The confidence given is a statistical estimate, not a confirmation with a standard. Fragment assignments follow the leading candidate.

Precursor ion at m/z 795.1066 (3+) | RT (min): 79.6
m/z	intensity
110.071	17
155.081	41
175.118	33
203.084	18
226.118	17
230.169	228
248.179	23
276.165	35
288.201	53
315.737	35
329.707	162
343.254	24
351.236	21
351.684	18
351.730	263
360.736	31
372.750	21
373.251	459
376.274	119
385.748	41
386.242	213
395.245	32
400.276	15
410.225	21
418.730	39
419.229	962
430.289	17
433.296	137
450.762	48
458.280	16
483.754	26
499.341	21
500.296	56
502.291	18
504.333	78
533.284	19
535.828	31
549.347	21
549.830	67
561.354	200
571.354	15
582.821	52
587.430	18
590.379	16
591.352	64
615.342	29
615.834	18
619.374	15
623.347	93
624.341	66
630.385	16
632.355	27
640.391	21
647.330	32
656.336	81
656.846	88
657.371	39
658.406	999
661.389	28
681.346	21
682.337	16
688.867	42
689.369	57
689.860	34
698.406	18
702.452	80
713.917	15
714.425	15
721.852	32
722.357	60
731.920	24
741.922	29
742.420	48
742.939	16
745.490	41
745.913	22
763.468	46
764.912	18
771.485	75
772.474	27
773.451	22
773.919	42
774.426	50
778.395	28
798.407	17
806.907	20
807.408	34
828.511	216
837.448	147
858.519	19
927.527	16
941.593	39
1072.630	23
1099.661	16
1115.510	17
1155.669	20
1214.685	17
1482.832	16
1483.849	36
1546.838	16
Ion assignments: 376.27 (y1 +K[TMT6plex]); 433.30 (y2 +G); 504.33 (y3 +A); 561.35 (y4 +G); 658.41 (y5 +P); 329.71 (y5^2); 771.49 (y6 +L); 828.51 (y7 +G); 941.59 (y8 +I); 1072.63 (y9 +M); 587.43 (b1 +[TMT6plex]-K[TMT6plex]); 702.45 (b2 +D); 351.73 (b2^2); 656.34 (b7^2); 721.85 (b8^2 +M); 778.40 (b9^2 +I); 806.91 (b10^2 +G); 647.33 (b7-18^2); 226.12 (int. PGA); 230.17 (cleaved tag); 807.41 (b10^2 isotope)
Call: [TMT6plex]-K[TMT6plex]DC[Trioxidation]EVVMMIGLPGAGK[TMT6plex], 0.75

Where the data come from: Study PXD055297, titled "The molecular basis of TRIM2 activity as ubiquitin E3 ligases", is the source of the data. Species in the dataset: Homo sapiens and Mus musculus. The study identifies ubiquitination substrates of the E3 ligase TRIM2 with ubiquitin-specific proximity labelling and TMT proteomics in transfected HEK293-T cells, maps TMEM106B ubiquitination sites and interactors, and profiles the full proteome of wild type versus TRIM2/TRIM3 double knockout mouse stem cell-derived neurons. Lysis, reduction/alkylation, SP3 trypsin digestion, TMT isobaric labelling, pooling, offline high pH reversed-phase fractionation; nanoLC C18 with DDA on Orbitrap Fusion Lumos, positive mode. Conditions of this sample: method: TMT isobaric labelling, high pH reversed-phase fractionation, nanoLC-MS/MS DDA; fraction: fraction 3. Enzyme used for proteolysis: trypsin. Peptide fragmentation: HCD.